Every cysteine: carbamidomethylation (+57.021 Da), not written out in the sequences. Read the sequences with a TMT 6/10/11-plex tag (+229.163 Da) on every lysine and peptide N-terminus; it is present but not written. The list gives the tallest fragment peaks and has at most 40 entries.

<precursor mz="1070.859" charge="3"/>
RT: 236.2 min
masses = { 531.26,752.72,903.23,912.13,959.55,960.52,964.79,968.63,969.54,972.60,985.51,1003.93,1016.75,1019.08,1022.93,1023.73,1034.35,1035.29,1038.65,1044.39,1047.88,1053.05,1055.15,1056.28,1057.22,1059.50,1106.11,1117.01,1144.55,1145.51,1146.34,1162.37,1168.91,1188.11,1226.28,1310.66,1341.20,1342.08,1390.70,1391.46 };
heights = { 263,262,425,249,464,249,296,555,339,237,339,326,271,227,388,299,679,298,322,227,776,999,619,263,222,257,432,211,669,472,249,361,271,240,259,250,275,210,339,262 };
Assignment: STLANLEGEETFEATMLGQAEEVVQER
Probability: 0.60
Could also be: none found
Precursor neutral mass: 3209.555 Da
Matched peaks:
* 531.26 = y4 or b3
* 912.13 = b15^2
* 959.55 = y8
* 960.52 = y8 iso1
* 968.63 = b16-H2O^2
* 1034.35 = y18^2 or b17^2
* 1144.55 = y10 or b9
* 1162.37 = b20^2

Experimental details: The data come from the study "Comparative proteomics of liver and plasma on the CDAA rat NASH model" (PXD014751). The sample originates from Rattus norvegicus. Sample conditions: strain: Han Wistar (RjHan:WI); time: 12 weeks on diet; diet: CDAA and CSAA animals mixed in one TMT plex. Protein cleavage by trypsin. Acquisition details: instrument Orbitrap Fusion Lumos, fragmentation CID. Low-resolution MS/MS; allow 0.5 m/z on fragment masses.